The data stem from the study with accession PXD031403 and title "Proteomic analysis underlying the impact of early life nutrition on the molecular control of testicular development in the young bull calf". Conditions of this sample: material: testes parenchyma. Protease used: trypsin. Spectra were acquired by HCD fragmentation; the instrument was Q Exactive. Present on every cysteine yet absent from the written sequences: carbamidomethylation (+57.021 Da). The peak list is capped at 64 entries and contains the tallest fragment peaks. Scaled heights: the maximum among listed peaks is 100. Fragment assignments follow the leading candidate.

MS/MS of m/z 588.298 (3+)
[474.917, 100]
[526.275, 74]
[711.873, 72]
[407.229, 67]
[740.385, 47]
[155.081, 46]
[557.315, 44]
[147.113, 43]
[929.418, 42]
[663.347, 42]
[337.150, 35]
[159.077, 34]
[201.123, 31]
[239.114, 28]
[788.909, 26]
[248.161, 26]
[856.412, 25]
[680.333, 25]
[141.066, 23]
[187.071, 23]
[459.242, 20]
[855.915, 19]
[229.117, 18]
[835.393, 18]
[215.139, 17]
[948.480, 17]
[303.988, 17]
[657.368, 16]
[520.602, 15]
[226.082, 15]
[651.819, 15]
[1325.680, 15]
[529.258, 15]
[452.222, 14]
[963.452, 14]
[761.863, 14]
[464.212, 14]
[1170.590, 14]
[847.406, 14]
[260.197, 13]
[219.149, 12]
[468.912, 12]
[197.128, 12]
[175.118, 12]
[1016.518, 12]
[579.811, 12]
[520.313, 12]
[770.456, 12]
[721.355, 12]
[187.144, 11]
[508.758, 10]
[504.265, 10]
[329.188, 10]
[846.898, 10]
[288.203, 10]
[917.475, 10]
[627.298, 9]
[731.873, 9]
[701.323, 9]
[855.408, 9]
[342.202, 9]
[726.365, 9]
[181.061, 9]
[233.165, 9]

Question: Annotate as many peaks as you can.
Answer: 147.113 [y(1) +K]; 407.229 [y(3) +PY]; 520.313 [y(4) +L]; 657.368 [y(5) +H]; 329.188 [y(5)++]; 770.456 [y(6) +L]; 1325.680 [y(12)]; 663.347 [y(12)++]; 711.873 [y(13)++ +P]; 740.385 [y(14)++ +G]; 788.909 [y(15)++ +P]; 526.275 [y(15)+++]; 187.071 [b(2) +GE]; 731.873 [y(14)-NH3++]; 159.077 [a(2)]; 464.212 [internal PGPPD]

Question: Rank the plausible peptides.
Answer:
- GEPGPPDANGTLHLPYK	99%